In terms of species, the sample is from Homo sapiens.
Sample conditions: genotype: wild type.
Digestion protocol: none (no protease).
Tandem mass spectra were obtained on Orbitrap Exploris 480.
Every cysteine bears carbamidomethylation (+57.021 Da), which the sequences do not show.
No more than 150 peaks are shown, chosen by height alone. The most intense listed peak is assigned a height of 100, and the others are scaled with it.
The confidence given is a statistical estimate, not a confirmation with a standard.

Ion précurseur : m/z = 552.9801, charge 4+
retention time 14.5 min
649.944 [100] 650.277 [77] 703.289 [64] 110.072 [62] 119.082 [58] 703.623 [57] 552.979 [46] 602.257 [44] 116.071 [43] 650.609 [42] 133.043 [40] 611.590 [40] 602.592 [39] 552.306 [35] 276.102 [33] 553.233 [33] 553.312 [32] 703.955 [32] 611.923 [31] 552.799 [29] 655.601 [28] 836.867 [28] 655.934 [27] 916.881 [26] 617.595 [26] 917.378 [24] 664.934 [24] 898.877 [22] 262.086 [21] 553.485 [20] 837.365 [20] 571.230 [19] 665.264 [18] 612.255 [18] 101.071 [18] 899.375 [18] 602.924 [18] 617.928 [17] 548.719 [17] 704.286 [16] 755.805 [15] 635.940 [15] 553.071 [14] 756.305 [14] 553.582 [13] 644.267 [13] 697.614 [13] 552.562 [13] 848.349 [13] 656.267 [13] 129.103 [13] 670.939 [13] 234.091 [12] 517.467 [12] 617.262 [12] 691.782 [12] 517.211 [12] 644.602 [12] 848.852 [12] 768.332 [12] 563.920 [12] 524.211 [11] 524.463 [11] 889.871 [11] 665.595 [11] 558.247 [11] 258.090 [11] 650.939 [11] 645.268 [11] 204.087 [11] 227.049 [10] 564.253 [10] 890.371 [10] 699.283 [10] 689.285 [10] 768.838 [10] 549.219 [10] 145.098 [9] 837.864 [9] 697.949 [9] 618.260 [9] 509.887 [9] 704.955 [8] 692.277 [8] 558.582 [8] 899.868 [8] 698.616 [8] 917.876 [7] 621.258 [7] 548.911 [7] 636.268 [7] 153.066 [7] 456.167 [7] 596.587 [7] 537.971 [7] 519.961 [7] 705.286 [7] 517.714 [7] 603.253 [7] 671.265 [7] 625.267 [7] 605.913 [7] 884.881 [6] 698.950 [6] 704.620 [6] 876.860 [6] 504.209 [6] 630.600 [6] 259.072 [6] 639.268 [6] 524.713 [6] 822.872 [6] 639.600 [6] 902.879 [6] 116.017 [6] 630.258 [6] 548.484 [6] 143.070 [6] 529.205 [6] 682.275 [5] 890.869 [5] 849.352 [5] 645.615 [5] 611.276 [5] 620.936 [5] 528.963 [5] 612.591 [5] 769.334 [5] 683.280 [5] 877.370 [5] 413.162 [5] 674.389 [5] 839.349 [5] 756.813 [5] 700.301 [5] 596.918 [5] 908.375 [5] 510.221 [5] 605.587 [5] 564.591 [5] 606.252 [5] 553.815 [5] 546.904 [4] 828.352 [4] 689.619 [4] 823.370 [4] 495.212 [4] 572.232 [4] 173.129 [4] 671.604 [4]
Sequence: TCSCSRGRWACQQGTHCP 99%
Molecular formula: C85H133N33O29S4 | Mass error: +3.8 ppm | Backbone bonds with an ion: 10 of 17 | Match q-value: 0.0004 | Source protein: Mucin-6 (MUC6, Q6W4X9) | Protein positions: 848-865 | Protein's organism: Homo sapiens | Measured neutral mass: 2207.891 Da | Residues whose order the peaks leave open: C4-C11
Assignments: 101.071 [imm Q], 110.072 [imm H], 116.071 [y1], 133.043 [imm C(cam)], 234.091 [a2], 258.090 [y2-H2O], 262.086 [b2], 276.102 [y2], 413.162 [y3], 456.167 [int(GTHC)], 504.209 [b12(3+)], 548.719 [precursor-NH3(4+)], 552.979 [precursor(4+)], 553.233 [precursor(4+) iso1], 553.485 [precursor(4+) iso2], 571.230 [y5], 572.232 [y5 iso1], 620.936 [y15(3+)], 649.944 [y16(3+)], 650.277 [y16(3+) iso1], 650.609 [y16(3+) iso2], 650.939 [y16(3+) iso3], 691.782 [b11(2+)], 703.289 [y17(3+)], 703.623 [y17(3+) iso1], 703.955 [y17(3+) iso2], 704.286 [y17(3+) iso3], 755.805 [b12(2+)], 756.305 [b12(2+) iso1], 756.813 [b12(2+) iso2], 839.349 [b14-H2O(2+)], 848.349 [b14(2+)], 848.852 [b14(2+) iso1], 849.352 [b14(2+) iso2], 889.871 [b15-H2O(2+)], 890.371 [b15-H2O(2+) iso1], 890.869 [b15-H2O(2+) iso2], 898.877 [b15(2+)], 899.375 [b15(2+) iso1]